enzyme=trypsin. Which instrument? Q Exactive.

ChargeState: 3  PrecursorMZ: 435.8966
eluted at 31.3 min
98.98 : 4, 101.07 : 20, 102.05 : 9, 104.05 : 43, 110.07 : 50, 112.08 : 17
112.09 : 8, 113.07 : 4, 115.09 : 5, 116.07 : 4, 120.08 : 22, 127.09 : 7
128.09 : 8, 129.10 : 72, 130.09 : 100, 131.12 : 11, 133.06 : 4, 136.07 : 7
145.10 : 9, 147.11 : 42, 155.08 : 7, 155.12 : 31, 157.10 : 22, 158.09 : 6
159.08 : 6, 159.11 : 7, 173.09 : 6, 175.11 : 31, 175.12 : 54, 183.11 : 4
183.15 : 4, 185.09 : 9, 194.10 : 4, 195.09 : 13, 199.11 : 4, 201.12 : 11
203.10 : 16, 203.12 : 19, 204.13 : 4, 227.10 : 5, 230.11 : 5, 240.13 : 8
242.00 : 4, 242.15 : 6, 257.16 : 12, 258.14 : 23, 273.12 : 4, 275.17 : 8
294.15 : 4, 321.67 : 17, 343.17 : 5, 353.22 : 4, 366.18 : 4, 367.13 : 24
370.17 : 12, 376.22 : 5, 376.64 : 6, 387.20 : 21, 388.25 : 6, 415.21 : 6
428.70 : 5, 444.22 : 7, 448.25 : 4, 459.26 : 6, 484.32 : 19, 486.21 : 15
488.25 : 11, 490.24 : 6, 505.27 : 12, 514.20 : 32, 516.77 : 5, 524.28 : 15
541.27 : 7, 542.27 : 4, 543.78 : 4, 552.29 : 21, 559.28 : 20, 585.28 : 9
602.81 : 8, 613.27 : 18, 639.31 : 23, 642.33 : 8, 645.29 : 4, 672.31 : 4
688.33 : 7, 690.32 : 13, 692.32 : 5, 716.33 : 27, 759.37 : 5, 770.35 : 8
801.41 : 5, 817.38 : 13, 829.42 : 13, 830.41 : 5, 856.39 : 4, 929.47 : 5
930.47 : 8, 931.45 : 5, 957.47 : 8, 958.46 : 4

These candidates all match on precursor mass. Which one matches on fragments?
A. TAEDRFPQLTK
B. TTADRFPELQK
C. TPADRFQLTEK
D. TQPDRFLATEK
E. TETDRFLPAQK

Answer: B

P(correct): 0.99
Peak annotations: 147.11 y1; 275.17 y2; 388.25 y3; 459.26 y7(2+); 516.77 y8(2+); 552.29 y9(2+); 602.81 y10(2+); 203.10 b2; 129.10 y1-H2O; 130.09 y1-NH3; 257.16 y2-H2O; 258.14 y2-NH3; 543.78 y9-NH3(2+); 185.09 b2-H2O; 175.11 a2; 343.17 int. ADR; 444.22 int. TADR; 490.24 int. ADRF; 101.07 imm Q; 102.05 imm E; 112.09 imm R-NH3; 120.08 imm F
Probable co-eluting peptide: HGGDFVMATPDR [z=3] - 175.12 y1; 195.09 b2; 367.13 b4; 387.20 y3; 488.25 y4; 514.20 b5; 559.28 y5; 613.27 b6; 690.32 y6